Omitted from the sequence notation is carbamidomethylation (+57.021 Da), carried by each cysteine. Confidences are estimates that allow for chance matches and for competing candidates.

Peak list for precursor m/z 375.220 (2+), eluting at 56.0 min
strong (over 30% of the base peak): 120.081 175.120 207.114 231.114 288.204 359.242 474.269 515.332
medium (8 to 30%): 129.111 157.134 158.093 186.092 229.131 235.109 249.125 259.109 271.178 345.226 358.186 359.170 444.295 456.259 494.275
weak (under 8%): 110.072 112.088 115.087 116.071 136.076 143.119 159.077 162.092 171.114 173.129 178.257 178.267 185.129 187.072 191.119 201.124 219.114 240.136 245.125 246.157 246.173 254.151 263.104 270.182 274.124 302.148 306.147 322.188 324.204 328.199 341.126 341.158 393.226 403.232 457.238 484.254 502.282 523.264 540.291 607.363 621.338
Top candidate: SFAVVAR, probability 98%
Calculated mass: 748.4232 Da | Share of listed intensity explained: 46% | Observed mass: 748.425 Da
Ions assigned: y_1+ = 175.120, y_2+ = 246.157, y_3+ = 345.226, y_4+ = 444.295, y_5+ = 515.332, b_2+ = 235.109, b_3+ = 306.147, y_1-NH3+ = 158.093, y_2-NH3+ = 229.131, y_3-NH3+ = 328.199, a_2+ = 207.114, AV-CO internal = 143.119, AV internal = 171.114, FA-CO internal = 191.119, FA internal = 219.114, AVV internal = 270.182, immonium R-NH3 = 112.088, immonium F = 120.081

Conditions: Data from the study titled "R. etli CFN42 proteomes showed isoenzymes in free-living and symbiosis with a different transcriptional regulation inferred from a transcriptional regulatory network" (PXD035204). The sample was obtained from Rhizobium etli CFN 42. Sample details: strain: CFN42; material: bacteroids from root nodules; setting: symbiosis with Phaseolus vulgaris; time: 18 days post-inoculation. The protease used was trypsin. MS2 spectra: HCD, acquired on LTQ.